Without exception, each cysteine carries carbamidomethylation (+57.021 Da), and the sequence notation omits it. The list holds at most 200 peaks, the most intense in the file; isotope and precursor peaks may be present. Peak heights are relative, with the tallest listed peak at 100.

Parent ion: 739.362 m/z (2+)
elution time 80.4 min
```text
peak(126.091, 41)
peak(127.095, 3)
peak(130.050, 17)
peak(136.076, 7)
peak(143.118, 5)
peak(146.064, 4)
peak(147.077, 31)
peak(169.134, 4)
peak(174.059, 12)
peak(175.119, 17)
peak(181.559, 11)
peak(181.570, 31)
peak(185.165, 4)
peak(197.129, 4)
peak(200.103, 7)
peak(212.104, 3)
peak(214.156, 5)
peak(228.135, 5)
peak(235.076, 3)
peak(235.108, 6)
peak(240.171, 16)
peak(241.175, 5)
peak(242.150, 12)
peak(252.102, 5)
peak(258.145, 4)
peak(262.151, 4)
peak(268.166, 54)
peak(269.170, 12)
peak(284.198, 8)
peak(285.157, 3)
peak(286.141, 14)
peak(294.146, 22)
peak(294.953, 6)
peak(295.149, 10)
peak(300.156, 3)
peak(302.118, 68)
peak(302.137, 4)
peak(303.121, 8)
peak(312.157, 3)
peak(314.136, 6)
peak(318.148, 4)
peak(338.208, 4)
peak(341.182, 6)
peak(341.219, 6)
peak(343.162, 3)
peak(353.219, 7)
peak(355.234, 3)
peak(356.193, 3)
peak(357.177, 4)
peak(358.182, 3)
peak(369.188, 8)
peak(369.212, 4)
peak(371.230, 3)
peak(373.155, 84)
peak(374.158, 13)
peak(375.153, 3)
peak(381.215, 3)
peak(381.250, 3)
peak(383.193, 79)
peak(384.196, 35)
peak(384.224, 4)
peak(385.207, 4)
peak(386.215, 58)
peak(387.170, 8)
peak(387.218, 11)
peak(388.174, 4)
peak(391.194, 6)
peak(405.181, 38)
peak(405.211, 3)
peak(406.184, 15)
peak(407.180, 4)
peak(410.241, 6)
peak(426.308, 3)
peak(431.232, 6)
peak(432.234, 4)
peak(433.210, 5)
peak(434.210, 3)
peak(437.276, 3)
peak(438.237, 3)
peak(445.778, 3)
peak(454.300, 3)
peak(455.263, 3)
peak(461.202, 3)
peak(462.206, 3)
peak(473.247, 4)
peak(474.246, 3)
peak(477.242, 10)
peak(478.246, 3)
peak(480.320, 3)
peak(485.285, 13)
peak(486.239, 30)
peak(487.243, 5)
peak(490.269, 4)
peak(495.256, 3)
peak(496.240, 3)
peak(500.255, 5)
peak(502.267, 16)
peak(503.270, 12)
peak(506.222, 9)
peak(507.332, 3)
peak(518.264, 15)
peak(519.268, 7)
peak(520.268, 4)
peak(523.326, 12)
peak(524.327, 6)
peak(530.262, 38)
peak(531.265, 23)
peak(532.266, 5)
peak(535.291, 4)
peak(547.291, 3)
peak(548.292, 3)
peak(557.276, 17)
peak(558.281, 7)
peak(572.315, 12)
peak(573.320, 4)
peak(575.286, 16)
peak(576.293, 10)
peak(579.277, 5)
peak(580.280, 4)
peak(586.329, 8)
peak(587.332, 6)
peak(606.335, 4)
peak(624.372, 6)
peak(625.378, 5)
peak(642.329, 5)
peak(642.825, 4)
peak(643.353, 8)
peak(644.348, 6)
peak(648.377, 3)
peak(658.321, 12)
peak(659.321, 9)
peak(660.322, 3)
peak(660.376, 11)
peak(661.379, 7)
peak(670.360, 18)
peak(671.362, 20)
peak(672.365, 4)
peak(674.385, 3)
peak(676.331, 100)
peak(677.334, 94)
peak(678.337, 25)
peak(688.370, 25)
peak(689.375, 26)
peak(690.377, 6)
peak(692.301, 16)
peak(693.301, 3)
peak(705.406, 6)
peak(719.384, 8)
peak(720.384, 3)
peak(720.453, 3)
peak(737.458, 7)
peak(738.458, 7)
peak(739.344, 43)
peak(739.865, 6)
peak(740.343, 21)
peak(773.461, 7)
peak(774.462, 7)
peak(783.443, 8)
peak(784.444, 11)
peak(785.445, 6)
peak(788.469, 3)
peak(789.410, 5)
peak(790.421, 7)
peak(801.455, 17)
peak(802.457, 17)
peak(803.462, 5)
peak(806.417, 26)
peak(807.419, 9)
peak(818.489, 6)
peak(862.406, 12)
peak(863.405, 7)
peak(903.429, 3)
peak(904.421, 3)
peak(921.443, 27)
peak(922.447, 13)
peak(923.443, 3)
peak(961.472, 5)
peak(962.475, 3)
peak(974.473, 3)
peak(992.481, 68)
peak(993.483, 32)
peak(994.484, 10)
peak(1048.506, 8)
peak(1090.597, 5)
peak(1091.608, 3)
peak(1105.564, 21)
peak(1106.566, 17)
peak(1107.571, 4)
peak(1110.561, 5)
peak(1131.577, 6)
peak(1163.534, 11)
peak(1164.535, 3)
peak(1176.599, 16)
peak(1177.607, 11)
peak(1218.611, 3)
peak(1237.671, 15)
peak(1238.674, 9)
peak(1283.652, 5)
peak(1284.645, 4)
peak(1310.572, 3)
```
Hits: {"(+42.01)-MQAIADSFSVPNR": "99%"}
PTMs: acetylation on the N-terminus; Elemental formula: C63H100N18O21S; Calculated mass: 1476.7031 Da; Bond coverage: 11 of 12; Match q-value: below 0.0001; Species: Saccharomyces cerevisiae; Measured neutral mass: 1476.709 Da; Order taken from the database: P11-N12
Ions assigned:
a1 146.064
b1 174.059
y1 175.119
internal IAD 300.156
b2 302.118
b2 isotope 303.121
y3-NH3 369.188
b3 373.155
b3 isotope 374.158
internal QAIA 384.224
y3 386.215
y3 isotope 387.218
internal FSVP 431.232
y4 485.285
b4 486.239
b4 isotope 487.243
b5 557.276
b5 isotope 558.281
y5 572.315
y5 isotope 573.320
y6 719.384
y6 isotope 720.384
y7 806.417
y7 isotope 807.419
y8-H2O 903.429
y8-NH3 904.421
y8 921.443
y8 isotope 922.447
y8 2nd isotope 923.443
y9-H2O 974.473
y9 992.481
y9 isotope 993.483
y9 2nd isotope 994.484
y10 1105.564
y10 isotope 1106.566
y10 2nd isotope 1107.571
y11 1176.599
y11 isotope 1177.607

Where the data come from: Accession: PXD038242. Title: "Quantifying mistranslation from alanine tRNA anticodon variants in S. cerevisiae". The analysed material came from Saccharomyces cerevisiae. Recorded for this sample: material: cells; medium: medium lacking leucine and uracil. The sample was digested using trypsin. The instrument was Orbitrap Eclipse, and the fragmentation method was HCD.